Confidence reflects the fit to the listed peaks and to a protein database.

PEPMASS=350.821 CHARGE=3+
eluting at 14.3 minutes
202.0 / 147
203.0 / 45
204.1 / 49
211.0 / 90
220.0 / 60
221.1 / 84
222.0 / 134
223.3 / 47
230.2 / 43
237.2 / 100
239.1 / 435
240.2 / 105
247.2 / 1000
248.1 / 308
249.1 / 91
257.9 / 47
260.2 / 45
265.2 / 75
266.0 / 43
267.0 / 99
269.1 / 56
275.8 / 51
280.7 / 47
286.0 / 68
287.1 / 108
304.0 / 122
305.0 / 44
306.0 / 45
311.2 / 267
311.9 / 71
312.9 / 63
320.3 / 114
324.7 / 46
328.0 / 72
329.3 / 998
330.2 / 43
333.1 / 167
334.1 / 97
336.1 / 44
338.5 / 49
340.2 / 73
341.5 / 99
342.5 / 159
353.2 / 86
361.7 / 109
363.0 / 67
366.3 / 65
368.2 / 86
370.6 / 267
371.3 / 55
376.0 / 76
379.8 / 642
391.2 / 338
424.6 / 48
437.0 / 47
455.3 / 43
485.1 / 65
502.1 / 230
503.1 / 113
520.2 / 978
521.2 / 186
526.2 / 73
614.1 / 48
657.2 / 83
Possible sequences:
1. EYTHESER [0.98]
PTMs: none; Monoisotopic mass: 1049.4414 Da; Intensity explained: 37%; Backbone bonds with an ion: 5 of 7; Source protein: Putative sodium/proton-dependent alanine carrier protein YrbD (yrbD, O32060); Species: Bacillus subtilis; Residues the ladder does not order: E1-Y2, E7-R8
Ions assigned: {"a2": 265.2, "y2-NH3": 287.1, "y2": 304.0, "y5++": 329.3, "y6++": 379.8, "y3": 391.2, "y4": 520.2, "y4 isotope": 521.2, "y5": 657.2}

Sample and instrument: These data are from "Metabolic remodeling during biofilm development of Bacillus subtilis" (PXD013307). The sample derives from Bacillus subtilis subsp. subtilis NCIB 3610 = ATCC 6051 = DSM 10. Conditions of this sample: strain: NCIB 3610; material: pellicle biofilm cells; time: 28 h. Digest: trypsin. MS/MS fragmentation: HCD. Fragment masses are of low resolution, good to about 0.5 m/z.